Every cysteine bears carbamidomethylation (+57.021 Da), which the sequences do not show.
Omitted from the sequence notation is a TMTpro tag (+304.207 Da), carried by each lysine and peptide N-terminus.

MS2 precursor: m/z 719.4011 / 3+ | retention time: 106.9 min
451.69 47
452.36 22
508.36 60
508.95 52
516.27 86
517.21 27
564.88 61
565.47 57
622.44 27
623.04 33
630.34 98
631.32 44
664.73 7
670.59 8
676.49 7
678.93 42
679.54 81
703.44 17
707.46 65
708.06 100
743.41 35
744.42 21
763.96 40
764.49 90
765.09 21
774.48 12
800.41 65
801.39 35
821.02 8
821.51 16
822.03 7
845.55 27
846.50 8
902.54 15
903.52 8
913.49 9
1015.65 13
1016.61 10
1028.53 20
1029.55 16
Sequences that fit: {"VDAIAAGLIDLGLNPEDR": "confident"}
Bond coverage: 11 of 17 | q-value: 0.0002 | Source protein: Long-chain-fatty-acid--CoA ligase (KY5_2677c, A0A291Q882) | Location: 59-76 | Species: Streptomyces formicae | Precursor neutral mass: 2155.181 Da | Residues whose order the peaks leave open: V1-I4, P15-R18
Ions assigned:
y4: 516.27
y4 13C: 517.21
b9^2: 564.88
b10^2: 622.44
y5: 630.34
y5 13C: 631.32
b11^2: 678.93
b4: 703.44
b12^2: 707.46
y6: 743.41
y6 13C: 744.42
b13^2: 763.96
b5: 774.48
y7: 800.41
y7 13C: 801.39
b14^2: 821.02
b6: 845.55
b6 13C: 846.50
b7: 902.54
b7 13C: 903.52
y8: 913.49
b8: 1015.65
b8 13C: 1016.61
y9: 1028.53
y9 13C: 1029.55

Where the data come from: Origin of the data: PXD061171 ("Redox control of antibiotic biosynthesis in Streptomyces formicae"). The analysed material came from Streptomyces formicae. Experimental condition: material: whole-cell biomass; medium: SFM agar; time: 5 days growth. Proteins were cut into peptides with trypsin. Spectra were acquired by CID fragmentation; the instrument was Orbitrap Eclipse. Fragment masses are of low resolution, good to about 0.5 m/z.